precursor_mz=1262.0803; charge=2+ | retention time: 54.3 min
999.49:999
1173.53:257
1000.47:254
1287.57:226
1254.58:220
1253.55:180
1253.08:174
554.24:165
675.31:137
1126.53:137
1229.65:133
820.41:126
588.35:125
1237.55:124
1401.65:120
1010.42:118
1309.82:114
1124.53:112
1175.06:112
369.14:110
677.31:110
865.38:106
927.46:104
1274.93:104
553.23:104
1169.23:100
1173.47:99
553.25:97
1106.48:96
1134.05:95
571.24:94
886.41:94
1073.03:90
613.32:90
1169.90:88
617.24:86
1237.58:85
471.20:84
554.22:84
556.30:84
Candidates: not identified

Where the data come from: Species: Candidatus Lokiarchaeum ossiferum. Sample details: material: formaldehyde-crosslinked cell lysate; treatment: IgG beads (control); extract: immunoprecipitation, on-bead digest. The digestion used trypsin. Data acquired on timsTOF HT.